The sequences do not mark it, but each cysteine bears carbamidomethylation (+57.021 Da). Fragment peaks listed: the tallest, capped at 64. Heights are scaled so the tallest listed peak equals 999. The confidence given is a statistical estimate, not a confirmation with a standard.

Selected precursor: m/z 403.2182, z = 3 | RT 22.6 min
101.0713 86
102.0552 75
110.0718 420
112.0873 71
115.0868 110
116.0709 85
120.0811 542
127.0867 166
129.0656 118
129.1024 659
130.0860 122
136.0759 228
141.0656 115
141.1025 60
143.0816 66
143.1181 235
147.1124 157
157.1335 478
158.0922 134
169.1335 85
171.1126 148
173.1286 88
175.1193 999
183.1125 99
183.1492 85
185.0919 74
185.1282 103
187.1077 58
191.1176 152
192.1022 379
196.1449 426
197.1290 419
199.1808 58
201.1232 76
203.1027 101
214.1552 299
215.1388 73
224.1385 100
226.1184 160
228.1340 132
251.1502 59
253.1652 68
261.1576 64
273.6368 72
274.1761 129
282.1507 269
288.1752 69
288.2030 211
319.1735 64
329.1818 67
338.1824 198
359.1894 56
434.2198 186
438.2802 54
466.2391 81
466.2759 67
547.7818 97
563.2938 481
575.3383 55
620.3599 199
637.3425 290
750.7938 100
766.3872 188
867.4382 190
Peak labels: y1 (175.1193), y2 (338.1824), y3 (466.2759), y5 (637.3425), y5++ (319.1735), y6 (766.3872), y7 (867.4382), y7++ (434.2198), y10++ (547.7818), b2 (171.1126), b3 (228.1340), y1-NH3 (158.0922), y4-NH3 (563.2938), y4-NH3++ (282.1507), a2 (143.1181), int. GGLT (329.1818), immonium E (102.0552), immonium R-NH3 (112.0873), immonium Y (136.0759)
Peptide: IGGLTEGNKYR - very high
Modified residues: none
Elemental formula: C52H86N16O17
Precursor error: -2.4 ppm
Matched intensity: 36%
Neutral mass: 1206.633 Da
Residues the ladder does not order: G7-N8

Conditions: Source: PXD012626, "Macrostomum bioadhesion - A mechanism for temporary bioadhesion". Sample origin: Macrostomum lignano. Sample details: strain: DV1. Digestion enzyme: trypsin. The mass spectrometer used was Q Exactive, with HCD as the fragmentation method.